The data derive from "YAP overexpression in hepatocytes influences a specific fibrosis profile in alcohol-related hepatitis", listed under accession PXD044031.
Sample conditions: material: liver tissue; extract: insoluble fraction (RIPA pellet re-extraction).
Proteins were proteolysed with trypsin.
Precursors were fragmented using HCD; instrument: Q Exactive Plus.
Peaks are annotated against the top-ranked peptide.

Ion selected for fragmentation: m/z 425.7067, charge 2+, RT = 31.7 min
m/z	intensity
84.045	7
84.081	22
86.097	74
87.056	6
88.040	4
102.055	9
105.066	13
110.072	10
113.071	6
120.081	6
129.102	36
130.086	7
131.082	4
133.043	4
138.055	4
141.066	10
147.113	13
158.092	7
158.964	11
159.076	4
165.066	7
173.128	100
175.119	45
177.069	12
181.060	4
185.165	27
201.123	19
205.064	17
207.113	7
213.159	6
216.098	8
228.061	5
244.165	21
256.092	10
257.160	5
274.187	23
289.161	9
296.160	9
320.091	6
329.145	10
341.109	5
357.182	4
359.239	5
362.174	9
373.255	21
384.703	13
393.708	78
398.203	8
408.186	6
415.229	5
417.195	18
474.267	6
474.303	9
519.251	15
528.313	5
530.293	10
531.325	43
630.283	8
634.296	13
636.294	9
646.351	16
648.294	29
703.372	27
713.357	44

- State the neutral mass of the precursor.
  849.399 Da; that is (m/z − 1.00728) times 2.

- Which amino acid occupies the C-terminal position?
  R, arginine.

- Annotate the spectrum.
  m/z 175.12: y1 +R
m/z 274.19: y2 +V
m/z 373.26: y3 +V
m/z 474.30: y4 +T
m/z 531.33: y5 +G
m/z 646.35: y6 +N[+0.9840]
m/z 703.37: y7 +G
m/z 205.06: b2 +M[+15.9949]G
m/z 320.09: b3 +N[+0.9840]
m/z 158.09: y1-NH3
m/z 257.16: y2-NH3
m/z 141.07: b2-CH4SO
m/z 256.09: b3-CH4SO
m/z 177.07: a2
m/z 393.71: parent-CH4SO 2+
m/z 417.20: parent-NH3 2+

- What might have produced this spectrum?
  M[+15.9949]GN[+0.9840]GTVVR (confidence 0.99)